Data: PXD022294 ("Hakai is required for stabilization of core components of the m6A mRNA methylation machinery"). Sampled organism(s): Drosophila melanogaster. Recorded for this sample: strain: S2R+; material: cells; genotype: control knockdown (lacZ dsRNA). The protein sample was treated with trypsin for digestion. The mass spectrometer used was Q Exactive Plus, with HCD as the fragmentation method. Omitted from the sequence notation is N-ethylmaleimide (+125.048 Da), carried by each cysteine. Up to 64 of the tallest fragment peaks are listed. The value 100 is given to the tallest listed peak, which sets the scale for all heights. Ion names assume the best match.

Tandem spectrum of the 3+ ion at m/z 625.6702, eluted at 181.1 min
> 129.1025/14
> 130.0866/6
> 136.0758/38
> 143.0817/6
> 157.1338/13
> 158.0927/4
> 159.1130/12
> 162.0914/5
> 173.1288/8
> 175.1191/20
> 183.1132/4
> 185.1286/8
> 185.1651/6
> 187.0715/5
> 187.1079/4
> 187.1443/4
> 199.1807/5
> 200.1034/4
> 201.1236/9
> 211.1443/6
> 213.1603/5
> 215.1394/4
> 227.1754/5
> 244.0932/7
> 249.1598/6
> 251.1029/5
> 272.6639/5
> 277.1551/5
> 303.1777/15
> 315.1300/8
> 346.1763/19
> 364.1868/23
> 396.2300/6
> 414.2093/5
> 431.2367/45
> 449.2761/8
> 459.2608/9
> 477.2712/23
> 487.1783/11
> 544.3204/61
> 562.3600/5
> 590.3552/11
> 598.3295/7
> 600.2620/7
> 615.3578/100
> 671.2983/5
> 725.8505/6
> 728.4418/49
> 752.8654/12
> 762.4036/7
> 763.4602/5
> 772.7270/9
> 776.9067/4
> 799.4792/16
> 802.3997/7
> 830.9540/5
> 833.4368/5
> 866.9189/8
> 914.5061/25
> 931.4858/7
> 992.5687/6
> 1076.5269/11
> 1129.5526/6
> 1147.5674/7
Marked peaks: y1 at 175.1191, y2 at 303.1777, y3 at 431.2367, y4 at 544.3204, y4 2+ at 272.6639, y5 at 615.3578, y6 at 728.4418, y7 at 799.4792, y8 at 914.5061, b2 at 201.1236, b3 at 364.1868, b4 at 477.2712, b5 at 590.3552, b7 at 762.4036, b8 at 833.4368, b10 at 1076.5269, b11 at 1147.5674, y1-NH3 at 158.0927, y3-NH3 at 414.2093, y5-NH3 at 598.3295, b2-H2O at 183.1132, b3-H2O at 346.1763, b4-H2O at 459.2608, b11-H2O at 1129.5526, a2 at 173.1288, a4 at 449.2761, a5 at 562.3600, internal AL-CO at 157.1338, internal AL at 185.1286, internal DA at 187.0715, internal LL-CO at 199.1807, internal AQ at 200.1034, internal LL at 227.1754, internal QD at 244.0932, internal YL-CO at 249.1598, internal SY at 251.1029, internal YL at 277.1551, internal DAQ at 315.1300, Imm-Y at 136.0758
Top hit: LSYLLGDAQDALAIQQR (confidence 0.99)
PTMs: none
Theoretical neutral mass: 1873.9898 Da
Share of listed intensity explained: 78%
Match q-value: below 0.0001
Organism: Drosophila melanogaster